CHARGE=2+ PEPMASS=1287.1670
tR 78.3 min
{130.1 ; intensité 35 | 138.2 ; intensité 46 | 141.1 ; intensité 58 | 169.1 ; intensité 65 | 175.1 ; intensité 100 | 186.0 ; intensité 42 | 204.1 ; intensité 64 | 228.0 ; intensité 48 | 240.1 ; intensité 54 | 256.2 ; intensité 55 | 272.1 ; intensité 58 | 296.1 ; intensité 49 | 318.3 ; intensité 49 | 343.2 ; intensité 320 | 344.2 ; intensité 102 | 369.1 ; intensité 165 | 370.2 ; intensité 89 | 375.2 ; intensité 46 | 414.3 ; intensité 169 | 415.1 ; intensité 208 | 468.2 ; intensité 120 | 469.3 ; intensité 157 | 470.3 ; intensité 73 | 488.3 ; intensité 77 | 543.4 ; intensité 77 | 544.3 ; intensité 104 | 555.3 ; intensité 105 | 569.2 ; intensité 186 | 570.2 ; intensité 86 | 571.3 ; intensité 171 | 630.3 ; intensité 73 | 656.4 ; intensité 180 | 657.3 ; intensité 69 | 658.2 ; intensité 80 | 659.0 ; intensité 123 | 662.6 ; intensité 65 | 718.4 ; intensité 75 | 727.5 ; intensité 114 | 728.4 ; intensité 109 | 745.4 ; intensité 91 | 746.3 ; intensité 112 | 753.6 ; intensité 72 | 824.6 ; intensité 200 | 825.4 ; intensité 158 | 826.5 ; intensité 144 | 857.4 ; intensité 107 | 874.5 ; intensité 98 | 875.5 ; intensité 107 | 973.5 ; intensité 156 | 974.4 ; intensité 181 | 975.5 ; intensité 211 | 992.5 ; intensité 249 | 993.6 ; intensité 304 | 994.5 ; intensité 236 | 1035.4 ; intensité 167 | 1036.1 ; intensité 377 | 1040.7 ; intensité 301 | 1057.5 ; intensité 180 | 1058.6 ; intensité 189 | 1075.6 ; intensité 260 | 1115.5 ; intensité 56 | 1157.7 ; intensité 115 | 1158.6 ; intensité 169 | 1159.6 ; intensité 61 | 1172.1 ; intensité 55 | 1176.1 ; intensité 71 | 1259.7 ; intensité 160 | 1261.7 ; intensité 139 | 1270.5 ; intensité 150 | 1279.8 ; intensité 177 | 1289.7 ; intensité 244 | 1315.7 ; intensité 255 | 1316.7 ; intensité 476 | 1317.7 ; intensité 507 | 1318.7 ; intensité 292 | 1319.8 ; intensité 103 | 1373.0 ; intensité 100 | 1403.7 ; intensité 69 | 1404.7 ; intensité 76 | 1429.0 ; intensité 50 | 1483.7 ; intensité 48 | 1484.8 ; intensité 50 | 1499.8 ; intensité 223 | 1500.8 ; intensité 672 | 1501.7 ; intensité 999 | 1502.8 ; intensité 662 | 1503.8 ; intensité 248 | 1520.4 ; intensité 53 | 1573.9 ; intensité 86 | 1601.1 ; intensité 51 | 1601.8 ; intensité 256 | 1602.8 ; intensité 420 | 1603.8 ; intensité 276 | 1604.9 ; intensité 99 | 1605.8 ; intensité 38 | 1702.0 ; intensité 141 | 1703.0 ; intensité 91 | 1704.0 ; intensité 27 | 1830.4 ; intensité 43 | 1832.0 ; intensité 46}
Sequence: LFGTSPAAEVTPSPPEPAPALEAPAR 90%
Formula: C116H181N29O37
Theoretical neutral mass: 2572.3173 Da
Explained intensity: 18%
Protein: Rab-like protein 6 (Rabl6, Q5U3K5)
Residues: 373-398
Taxon: Mus musculus
Observed mass: 2572.319 Da
Stretches of unproven order: L1-G3, T4-A8, P12-S13, P14-E16, P17-A18, P24-A25
Annotated peaks:
175.1	y1
343.2	y3
414.3	y4
543.4	y5
656.4	y6
727.5	y7
824.6	y8
992.5	y10
1315.7	y13
1499.8	y15
318.3	b3
745.4	b8
874.5	b9
973.5	b10
975.5	y10-17
488.3	b5-18
857.4	b9-17
1057.5	b11-17

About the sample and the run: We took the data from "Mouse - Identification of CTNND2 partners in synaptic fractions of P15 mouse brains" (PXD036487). The sample was obtained from Mus musculus. The study seeks binding partners of the synaptic protein CTNND2 (delta-catenin) in developing synapses. Synaptic membrane fractions from postnatal day 15 mouse brains were immunoprecipitated with an anti-CTNND2 antibody or control rabbit IgG, and the bound proteins were identified by LC-MS/MS. Sample details: strain: Swiss; material: brain synaptic membrane fraction; time: postnatal day 15. Peptides were generated by digestion with trypsin. The spectra come from Orbitrap Fusion, and fragmentation was by HCD. Fragment m/z values are accurate only to about 0.5.